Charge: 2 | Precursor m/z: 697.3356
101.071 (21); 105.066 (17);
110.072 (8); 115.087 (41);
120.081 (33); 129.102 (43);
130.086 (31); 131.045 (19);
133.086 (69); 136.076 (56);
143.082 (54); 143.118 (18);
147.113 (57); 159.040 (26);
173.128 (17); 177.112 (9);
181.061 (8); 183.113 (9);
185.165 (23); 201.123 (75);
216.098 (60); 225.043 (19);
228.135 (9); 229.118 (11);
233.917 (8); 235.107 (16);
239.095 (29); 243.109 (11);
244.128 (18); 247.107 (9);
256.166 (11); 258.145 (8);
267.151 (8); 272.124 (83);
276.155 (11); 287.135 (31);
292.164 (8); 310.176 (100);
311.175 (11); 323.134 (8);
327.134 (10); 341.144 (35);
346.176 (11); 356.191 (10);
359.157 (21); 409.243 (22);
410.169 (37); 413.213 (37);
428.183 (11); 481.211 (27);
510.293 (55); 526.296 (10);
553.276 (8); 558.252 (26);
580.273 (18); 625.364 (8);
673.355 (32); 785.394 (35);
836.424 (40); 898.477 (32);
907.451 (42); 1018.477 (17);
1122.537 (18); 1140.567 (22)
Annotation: 147.113 (y1+); 310.176 (y2+); 409.243 (y3+); 510.293 (y4+); 673.355 (y5+); 836.424 (y6+); 907.451 (y7+); 1122.537 (y9+); 159.040 (b1+); 272.124 (b2+); 359.157 (b3+); 558.252 (b5+); 129.102 (y1-H2O+); 130.086 (y1-NH3+); 292.164 (y2-H2O+); 1018.477 (y8-NH3+); 341.144 (b3-H2O+); 131.045 (a1+); 244.128 (a2+); 173.128 (int(IS-CO)); 183.113 (int(IS-H2O)); 201.123 (int(IS)); 216.098 (int(SQ)); 235.107 (int(AY)); 287.135 (int(SQA)); 327.134 (int(YY)); 410.169 (int(YYT-H2O)); 428.183 (int(YYT)); 101.071 (immonium Q); 136.076 (immonium Y)
Plausible peptides:
#1 (carb)-DISQAYYTVYK (prob. 99%)
Theoretical neutral mass: 1392.6561 Da | Intensity explained: 61%

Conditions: The analysed material came from Homo sapiens. Conditions of this sample: material: lung tissue; clinical group: adjacent non-tumor lung; method: label-free LC-MS/MS, Q Exactive, basic reversed-phase fractionation; fraction: bRPLC fraction 04. Digestion: trypsin. Fragmentation used: HCD.